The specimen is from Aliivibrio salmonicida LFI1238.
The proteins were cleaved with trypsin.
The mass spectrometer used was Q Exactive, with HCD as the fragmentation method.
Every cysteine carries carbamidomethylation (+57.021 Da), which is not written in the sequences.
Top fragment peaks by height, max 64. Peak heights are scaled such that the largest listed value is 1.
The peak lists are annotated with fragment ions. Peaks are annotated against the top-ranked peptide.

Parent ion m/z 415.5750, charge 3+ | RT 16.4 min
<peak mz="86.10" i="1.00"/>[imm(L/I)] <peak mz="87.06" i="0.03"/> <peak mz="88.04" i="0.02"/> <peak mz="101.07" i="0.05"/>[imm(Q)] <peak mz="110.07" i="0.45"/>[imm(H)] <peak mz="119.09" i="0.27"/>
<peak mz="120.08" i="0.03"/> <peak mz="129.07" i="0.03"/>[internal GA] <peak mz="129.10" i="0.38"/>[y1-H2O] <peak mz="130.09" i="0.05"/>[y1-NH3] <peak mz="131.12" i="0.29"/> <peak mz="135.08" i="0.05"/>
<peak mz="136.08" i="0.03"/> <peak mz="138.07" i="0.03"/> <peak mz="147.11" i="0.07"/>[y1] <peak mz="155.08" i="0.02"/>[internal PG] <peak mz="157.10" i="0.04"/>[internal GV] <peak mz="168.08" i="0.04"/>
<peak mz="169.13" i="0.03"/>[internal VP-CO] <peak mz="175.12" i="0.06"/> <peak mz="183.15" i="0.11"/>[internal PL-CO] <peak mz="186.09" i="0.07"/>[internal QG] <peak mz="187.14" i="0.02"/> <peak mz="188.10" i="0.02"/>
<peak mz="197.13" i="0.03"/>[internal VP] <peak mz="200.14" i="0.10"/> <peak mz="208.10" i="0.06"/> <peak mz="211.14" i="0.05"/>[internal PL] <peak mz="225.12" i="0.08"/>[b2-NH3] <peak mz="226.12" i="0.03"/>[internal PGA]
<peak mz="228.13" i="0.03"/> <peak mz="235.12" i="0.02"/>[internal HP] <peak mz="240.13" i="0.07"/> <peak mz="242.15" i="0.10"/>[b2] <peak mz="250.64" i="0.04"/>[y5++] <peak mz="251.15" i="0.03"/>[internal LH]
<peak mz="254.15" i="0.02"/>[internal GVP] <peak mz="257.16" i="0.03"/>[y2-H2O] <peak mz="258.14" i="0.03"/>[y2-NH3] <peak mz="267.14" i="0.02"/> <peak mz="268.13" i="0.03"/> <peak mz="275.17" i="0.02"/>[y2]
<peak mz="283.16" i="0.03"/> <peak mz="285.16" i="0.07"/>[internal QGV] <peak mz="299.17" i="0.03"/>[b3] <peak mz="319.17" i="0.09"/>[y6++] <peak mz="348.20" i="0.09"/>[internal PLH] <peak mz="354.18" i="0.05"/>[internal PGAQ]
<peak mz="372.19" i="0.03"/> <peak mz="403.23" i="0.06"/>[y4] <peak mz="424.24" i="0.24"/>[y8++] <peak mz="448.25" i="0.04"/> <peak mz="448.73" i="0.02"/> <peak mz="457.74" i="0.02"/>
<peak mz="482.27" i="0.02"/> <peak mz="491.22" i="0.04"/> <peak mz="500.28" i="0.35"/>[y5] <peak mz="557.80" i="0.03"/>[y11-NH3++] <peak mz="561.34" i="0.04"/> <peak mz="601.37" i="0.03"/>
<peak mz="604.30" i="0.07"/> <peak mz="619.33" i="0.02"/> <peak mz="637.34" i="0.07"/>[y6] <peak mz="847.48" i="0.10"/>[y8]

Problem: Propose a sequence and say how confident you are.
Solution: LQGVPLHPGAQK
Confidence: very high, 99%

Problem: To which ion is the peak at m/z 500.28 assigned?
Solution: That peak, m/z 500.28, is y5: the last 5 residues (PGAQK), charge 1+.

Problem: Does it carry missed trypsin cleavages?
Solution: Zero.

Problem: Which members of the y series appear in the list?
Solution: y1, y2, y4, y5, y6 and y8.

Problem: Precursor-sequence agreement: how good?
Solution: Taking 415.5752 as the calculated m/z, the error equals -0.4 ppm.